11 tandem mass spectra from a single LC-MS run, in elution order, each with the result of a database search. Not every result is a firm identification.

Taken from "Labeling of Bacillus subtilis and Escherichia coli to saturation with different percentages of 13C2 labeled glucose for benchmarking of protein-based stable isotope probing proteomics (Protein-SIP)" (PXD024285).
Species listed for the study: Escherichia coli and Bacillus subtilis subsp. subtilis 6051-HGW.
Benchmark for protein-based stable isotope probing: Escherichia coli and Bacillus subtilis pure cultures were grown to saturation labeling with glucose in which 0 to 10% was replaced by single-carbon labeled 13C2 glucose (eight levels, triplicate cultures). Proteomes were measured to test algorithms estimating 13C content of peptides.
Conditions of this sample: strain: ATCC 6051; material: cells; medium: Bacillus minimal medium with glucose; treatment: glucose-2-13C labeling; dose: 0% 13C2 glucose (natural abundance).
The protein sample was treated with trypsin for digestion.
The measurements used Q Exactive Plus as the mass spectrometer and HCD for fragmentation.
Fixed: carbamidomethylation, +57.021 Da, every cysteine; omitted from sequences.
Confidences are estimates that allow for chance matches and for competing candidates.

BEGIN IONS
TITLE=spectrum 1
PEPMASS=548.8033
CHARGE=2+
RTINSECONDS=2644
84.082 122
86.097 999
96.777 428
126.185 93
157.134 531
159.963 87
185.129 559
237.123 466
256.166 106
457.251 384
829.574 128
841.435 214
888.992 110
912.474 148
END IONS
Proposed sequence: LAASLEEHVK
Certainty: tentative
Ion assignments:
86.097  imm L/I
185.129  b2
157.134  a2
841.435  y7
912.474  y8
84.082  imm K-NH3
256.166  b3

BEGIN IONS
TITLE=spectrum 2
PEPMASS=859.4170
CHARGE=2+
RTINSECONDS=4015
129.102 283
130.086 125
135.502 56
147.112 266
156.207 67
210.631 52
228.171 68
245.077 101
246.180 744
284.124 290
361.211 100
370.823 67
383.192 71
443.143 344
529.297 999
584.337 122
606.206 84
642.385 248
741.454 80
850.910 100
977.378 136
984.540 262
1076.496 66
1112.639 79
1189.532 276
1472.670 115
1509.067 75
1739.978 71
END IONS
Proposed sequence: [Gln->pyro-Glu]-QSDEYKNEVLPADVK
Certainty: confident
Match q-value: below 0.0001
Order not fixed by the main ion series: Q1-E4, N7-E8, P11-A12
Ion assignments:
529.297  y5
246.180  y2
443.143  b4
284.124  internal PAD
129.102  y1-H2O
1189.532  b10
147.112  y1
984.540  y9
642.385  y6
977.378  b8
130.086  y1-NH3
1472.670  b13
245.077  internal DE
361.211  y3
850.910  parent-NH3++
606.206  b5
741.454  y7
1112.639  y10
383.192  internal PADV
228.171  y2-H2O

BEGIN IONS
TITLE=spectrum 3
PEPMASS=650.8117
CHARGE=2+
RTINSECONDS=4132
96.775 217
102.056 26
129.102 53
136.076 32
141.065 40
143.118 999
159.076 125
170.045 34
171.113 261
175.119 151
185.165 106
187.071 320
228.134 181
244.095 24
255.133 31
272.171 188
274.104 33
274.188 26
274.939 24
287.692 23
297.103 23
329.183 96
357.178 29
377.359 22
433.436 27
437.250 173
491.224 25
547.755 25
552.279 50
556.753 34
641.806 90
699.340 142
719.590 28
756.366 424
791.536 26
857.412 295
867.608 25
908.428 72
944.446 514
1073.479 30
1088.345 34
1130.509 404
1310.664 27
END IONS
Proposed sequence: GIGESTGFDYVR
Certainty: confident
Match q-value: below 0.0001
Order not fixed by the main ion series: G1-I2
Ion assignments:
143.118  a2
944.446  y8
756.366  y6
1130.509  y10
187.071  internal GE
857.412  y7
171.113  b2
228.134  b3
437.250  y3
175.119  y1
699.340  y5
159.076  internal TG
329.183  a4
641.806  parent-H2O++
552.279  y4
141.065  internal TG-H2O
556.753  y10-H2O++
274.104  internal GES
136.076  imm Y
1073.479  y9
357.178  b4
274.188  y2
102.056  imm E

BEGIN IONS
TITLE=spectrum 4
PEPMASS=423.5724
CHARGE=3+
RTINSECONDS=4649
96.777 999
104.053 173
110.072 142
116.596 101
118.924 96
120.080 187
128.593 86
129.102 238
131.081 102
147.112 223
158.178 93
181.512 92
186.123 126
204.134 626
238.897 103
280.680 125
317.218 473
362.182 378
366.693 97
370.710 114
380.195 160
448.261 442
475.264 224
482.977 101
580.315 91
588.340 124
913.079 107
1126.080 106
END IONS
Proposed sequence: ELHLLNTMLGK
Certainty: confident
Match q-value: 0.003
Order not fixed by the main ion series: E1-H3, L4-T7
Ion assignments:
204.134  y2
317.218  y3
448.261  y4
362.182  b3-H2O
129.102  y1-H2O
475.264  b4-H2O
147.112  y1
104.053  imm M
380.195  b3
110.072  imm H
186.123  y2-H2O

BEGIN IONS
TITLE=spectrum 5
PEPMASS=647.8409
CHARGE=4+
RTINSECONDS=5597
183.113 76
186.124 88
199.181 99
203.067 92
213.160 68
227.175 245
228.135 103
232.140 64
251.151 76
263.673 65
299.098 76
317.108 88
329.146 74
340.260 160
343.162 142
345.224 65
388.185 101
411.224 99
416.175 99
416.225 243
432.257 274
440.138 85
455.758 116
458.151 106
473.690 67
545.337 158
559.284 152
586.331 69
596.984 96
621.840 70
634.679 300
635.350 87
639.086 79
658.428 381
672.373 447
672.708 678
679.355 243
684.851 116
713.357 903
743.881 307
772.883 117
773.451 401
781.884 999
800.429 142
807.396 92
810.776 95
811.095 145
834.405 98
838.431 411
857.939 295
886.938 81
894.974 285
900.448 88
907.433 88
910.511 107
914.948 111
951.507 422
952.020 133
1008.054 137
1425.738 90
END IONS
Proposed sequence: GTSDNVLLLLHGTGGNEHDLLSLGR
Certainty: confident
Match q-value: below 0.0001
Order not fixed by the main ion series: G1-T2, S3-V6, T13-E17, G24-R25
Ion assignments:
781.884  y15++
713.357  y14++
672.708  y19+++ M+1
672.373  y19+++
951.507  y18++
838.431  y16++
773.451  y7
658.428  y6
634.679  y18+++
894.974  y17++
432.257  y4
227.175  internal LL
340.260  internal LLL
545.337  y5
559.284  y16+++
800.429  b8
1008.054  y19++
772.883  y15-H2O++
455.758  y8++
684.851  y13++
910.511  y8
458.151  b5-NH3
199.181  internal LL-CO
416.175  internal SDNV
596.984  y17+++
810.776  y23+++
203.067  internal SD
317.108  internal SDN
251.151  internal LH
299.098  internal SDN-H2O
329.146  internal DNV
213.160  internal VL
345.224  y3
232.140  y2

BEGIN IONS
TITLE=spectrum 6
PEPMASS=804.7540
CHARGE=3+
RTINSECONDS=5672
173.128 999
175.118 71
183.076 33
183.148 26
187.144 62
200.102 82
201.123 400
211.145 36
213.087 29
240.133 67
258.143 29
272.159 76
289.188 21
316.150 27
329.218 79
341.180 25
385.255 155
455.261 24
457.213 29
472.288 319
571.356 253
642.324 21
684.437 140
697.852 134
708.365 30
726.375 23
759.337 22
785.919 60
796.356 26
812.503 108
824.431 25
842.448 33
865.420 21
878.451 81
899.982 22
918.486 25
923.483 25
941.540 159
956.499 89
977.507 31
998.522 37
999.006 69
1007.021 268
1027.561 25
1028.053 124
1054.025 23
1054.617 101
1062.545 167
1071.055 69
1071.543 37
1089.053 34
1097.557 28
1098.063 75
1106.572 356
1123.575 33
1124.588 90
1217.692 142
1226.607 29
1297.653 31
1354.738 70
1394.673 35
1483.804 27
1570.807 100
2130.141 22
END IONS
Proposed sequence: SIAQTNNLSEHYLEQLVSPLR
Certainty: confident
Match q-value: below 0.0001
Order not fixed by the main ion series: S1-I2, N6-L8, P19-L20
Ion assignments:
173.128  a2
201.123  b2
1106.572  y19++
472.288  y4
1007.021  y17++
571.356  y5
1062.545  y18-NH3++
941.540  y8
385.255  y3
1217.692  y10
684.437  y6
812.503  y7
1054.617  y9
1570.807  y13
956.499  y16++
200.102  internal AQ
272.159  b3
1098.063  y19-NH3++
175.118  y1
1354.738  y11
1071.055  y18++
785.919  y13++
998.522  y17-NH3++
211.145  internal PL
842.448  b8
1097.557  y19-H2O++
1483.804  y12
183.148  internal PL-CO
824.431  b8-H2O
455.261  y4-NH3
1054.025  b19-H2O++

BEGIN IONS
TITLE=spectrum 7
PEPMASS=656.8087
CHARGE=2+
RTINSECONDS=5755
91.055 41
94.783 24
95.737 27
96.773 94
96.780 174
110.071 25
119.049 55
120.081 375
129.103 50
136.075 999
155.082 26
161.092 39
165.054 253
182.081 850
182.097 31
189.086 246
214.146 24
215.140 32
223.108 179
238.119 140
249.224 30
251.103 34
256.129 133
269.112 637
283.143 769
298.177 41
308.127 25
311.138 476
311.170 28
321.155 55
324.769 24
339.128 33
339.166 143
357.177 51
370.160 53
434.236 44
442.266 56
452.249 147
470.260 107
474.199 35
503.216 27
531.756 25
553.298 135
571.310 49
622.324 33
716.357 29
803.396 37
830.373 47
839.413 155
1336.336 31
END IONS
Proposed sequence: FYYPGTTLTSY
Certainty: confident
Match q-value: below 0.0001
Order not fixed by the main ion series: F1-Y2, P4-T7
Ion assignments:
136.075  imm Y
182.081  y1
283.143  a2
269.112  y2
311.138  b2
120.081  imm F
189.086  internal TS
839.413  y8
238.119  internal PGT-H2O
256.129  internal PGT
470.260  internal PGTTL
370.160  y3
357.177  internal PGTT
571.310  internal PGTTLT
830.373  b7
161.092  internal TS-CO
474.199  b3
251.103  y2-H2O
215.140  internal TL
155.082  internal PG

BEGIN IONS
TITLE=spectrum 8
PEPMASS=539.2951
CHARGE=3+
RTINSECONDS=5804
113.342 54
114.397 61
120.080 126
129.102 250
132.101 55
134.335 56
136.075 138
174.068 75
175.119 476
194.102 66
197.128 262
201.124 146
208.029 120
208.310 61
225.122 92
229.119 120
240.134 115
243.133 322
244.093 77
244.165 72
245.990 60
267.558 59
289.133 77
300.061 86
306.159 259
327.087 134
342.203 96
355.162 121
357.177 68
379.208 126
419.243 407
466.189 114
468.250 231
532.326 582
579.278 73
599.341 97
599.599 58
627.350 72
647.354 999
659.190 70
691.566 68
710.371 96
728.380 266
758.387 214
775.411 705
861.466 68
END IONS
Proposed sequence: EKDLLEIQDLIMR
Certainty: confident
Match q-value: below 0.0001
Order not fixed by the main ion series: E1-L5
Ion assignments:
647.354  y5
775.411  y6
532.326  y4
175.119  y1
419.243  y3
243.133  internal LE
728.380  b6
306.159  y2
468.250  b4-H2O
758.387  y6-NH3
201.124  internal DL-CO
379.208  y6-H2O++
355.162  b3-H2O
229.119  internal DL
240.134  b2-H2O
599.341  b5
710.371  b6-H2O
342.203  internal DLL
225.122  internal LE-H2O
244.093  internal QD
289.133  y2-NH3
357.177  internal IQD

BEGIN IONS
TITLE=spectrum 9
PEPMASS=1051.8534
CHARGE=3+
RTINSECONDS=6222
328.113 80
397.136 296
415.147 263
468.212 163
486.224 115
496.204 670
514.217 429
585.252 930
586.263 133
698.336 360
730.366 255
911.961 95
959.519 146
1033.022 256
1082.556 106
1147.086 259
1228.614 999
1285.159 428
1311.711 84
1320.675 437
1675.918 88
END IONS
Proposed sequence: [Gln->pyro-Glu]-QTDSVALYEVGSVFLTKEEDTKPVETER
Certainty: fairly confident
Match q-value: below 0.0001
Order not fixed by the main ion series: Q1-D3, G11-D20, T21-K22, P23-R28
Ion assignments:
1228.614  y21++
585.252  b6
496.204  b5-H2O
1320.675  y23++
514.217  b5
1285.159  y22++
698.336  b7
397.136  b4-H2O
415.147  b4
1147.086  y20++
1033.022  y18++
730.366  y6
959.519  y8
486.224  a5
1082.556  y19++
328.113  b3

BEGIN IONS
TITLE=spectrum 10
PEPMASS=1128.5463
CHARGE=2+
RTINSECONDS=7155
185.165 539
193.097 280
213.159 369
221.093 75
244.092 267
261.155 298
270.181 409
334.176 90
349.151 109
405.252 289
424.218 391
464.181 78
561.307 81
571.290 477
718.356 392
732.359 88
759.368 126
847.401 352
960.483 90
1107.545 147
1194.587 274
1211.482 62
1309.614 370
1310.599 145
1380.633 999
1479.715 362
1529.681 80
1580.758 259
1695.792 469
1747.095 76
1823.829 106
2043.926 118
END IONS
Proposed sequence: VIGYQDTVADSFIEFFYNK
Certainty: confident
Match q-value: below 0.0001
Order not fixed by the main ion series: V1-I2, N18-K19
Ion assignments:
1380.633  y11
185.165  a2
571.290  y4
1695.792  y14
270.181  b3
718.356  y5
424.218  y3
1309.614  y10
213.159  b2
1479.715  y12
847.401  y6
261.155  y2
193.097  internal GY-CO
1194.587  y9
244.092  internal QD
1580.758  y13
1107.545  y8
759.368  b7-H2O
2043.926  y17
349.151  internal GYQ
1823.829  y15
960.483  y7
334.176  internal IGY
561.307  b5
464.181  internal GYQD
221.093  internal GY

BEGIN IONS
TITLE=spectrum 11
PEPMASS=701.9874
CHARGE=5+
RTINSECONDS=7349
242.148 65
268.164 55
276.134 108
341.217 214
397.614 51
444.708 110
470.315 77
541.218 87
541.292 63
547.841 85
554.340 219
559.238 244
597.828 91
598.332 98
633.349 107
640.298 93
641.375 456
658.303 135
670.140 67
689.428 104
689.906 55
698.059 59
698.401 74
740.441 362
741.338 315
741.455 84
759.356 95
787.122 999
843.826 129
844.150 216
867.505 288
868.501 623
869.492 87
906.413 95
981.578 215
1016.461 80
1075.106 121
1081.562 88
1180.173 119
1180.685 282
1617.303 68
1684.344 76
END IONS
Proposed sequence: VGEDTGVTFAGIPLGHEFTSLVLALLQVSGRPPK
Certainty: fairly confident
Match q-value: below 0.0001
Order not fixed by the main ion series: V1-G6, G11-I12, P13-L14, H16-L21, V22-A24, G30-R31, P32-K34
Ion assignments:
787.122  y22+++
868.501  y8
641.375  y6
740.441  y7
741.338  b8-H2O
867.505  y25+++
1180.685  y22++ M+1
559.238  b6
554.340  y5
981.578  y9
341.217  y3
658.303  b7
843.826  y24+++
1075.106  y20++
1180.173  y22++
276.134  internal FAG
689.428  y13++
759.356  b8
906.413  b9
640.298  b7-H2O
541.218  b6-H2O
547.841  y10++
1016.461  b11-H2O
242.148  internal LQ
698.059  y19+++
268.164  internal GIP